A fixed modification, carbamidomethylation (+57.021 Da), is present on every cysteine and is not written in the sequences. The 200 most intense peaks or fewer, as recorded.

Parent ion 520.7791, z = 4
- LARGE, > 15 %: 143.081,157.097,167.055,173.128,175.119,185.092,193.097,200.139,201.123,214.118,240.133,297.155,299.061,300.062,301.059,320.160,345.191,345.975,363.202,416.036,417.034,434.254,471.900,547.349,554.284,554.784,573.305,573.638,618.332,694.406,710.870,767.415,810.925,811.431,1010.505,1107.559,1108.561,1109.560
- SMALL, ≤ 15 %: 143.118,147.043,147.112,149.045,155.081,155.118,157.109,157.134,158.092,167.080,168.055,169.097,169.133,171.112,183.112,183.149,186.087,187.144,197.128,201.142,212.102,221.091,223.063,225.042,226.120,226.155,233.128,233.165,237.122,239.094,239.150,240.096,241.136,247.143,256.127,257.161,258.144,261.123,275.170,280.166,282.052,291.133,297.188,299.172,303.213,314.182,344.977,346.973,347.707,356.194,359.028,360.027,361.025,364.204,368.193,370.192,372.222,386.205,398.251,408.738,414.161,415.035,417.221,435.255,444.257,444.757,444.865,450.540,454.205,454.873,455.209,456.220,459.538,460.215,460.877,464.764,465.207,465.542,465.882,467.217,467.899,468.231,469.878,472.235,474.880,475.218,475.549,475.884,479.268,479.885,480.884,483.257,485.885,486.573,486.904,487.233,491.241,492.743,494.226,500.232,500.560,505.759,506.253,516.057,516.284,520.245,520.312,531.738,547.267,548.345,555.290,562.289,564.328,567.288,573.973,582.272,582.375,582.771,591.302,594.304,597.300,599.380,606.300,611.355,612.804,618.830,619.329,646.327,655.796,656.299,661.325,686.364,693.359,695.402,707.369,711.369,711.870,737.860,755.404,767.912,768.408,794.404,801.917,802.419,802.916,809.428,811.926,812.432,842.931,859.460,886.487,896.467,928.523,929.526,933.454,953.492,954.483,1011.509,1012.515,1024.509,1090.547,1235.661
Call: AKYPSLGQKPGGSDFLMKR [0.99]
Precursor error: -3.0 ppm | Intensity explained: 41% | Bonds covered: 15 of 18
Peaks accounted for: y10+ (1107.559) | y10+ M+1 (1108.561) | b2+ (200.139) | y1+ (175.119) | y10++ (554.284) | y15++ (810.925) | y3+ (434.254) | b3+ (363.202) | SLG-H2O internal (240.133) | y15++ M+1 (811.431) | y9+ (1010.505) | y5+ (694.406) | y16+++ (573.305) | y10++ M+1 (554.784) | y16+++ M+1 (573.638) | y10+ M+2 (1109.560) | y14++ (767.415) | y11++ (618.332) | b3-H2O+ (345.191) | y13++ (710.870) | y9+ M+1 (1011.509) | y13++ M+1 (711.369) | y5++ (347.707) | y15++ M+2 (811.926) | PGGSD internal (414.161) | y14++ M+1 (767.912) | LGQ internal (299.172) | b2-NH3+ (183.112) | y16+++ M+2 (573.973) | y9++ (505.759) | y11++ M+2 (619.329) | y10++ M+2 (555.290) | y2+ (303.213) | y11++ M+1 (618.830) | y16++ (859.460) | SLG internal (258.144) | y8+ (953.492) | GQK internal (314.182) | y11+ (1235.661) | SLGQ internal (386.205) | y15-NH3++ M+1 (802.916) | y3+ M+1 (435.255) | PSLGQ internal (483.257) | y6+ (809.428) | b2+ M+1 (201.142) | b3+ M+1 (364.204) | y15-NH3++ (802.419) | y13++ M+2 (711.870) | y14++ M+2 (768.408) | y1-H2O+ (157.109) | SLG-H2O internal M+1 (241.136) | PGG internal (212.102) | y1-NH3+ (158.092) | y9+ M+2 (1012.515) | y7+ (896.467) | y15-H2O++ (801.917) | y15++ M+3 (812.432)

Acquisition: The sample was sourced from Homo sapiens. Recorded for this sample: clinical group: rheumatoid arthritis; material: CD14+ monocytes; method: LC-MS/MS Q Exactive. The sample was digested using trypsin. Method used for fragmentation: HCD.